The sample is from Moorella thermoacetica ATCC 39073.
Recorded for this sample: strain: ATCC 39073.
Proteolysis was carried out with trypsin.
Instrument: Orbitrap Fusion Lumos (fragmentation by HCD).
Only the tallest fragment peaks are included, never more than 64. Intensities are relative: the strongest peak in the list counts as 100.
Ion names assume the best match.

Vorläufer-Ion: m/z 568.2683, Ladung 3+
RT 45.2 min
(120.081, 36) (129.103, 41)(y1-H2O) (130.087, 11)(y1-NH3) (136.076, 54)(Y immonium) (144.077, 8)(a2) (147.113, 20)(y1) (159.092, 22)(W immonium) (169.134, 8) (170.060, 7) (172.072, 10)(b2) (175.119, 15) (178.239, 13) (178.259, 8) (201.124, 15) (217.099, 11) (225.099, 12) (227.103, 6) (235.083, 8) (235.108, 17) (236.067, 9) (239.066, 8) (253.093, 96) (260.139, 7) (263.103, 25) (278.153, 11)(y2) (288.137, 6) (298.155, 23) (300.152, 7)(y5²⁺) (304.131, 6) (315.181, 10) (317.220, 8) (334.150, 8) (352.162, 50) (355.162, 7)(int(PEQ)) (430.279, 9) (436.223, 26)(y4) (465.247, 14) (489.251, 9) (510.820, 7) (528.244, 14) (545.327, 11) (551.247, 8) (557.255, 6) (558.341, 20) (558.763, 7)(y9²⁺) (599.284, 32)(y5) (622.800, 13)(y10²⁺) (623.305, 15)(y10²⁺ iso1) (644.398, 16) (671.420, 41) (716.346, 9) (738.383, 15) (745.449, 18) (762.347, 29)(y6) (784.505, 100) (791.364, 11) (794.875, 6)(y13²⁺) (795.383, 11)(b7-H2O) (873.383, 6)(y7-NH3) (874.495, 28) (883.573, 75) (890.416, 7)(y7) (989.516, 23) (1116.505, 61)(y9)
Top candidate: NGTWKPEQYYGTMK 99%
PTMs: none | Molecular formula: C77H111N19O23S | Calculated monoisotopic mass: 1701.7821 Da | Error: +0.6 ppm | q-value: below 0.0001
Further peaks fit a co-eluting peptide: DHVLLQAIAR, charge 2, m/z 568.33; its peaks: y1 175.119, b2 253.093, b3 352.162, y4 430.279, b4 465.247, y5 558.341, y6 671.420, y7 784.505, y8 883.573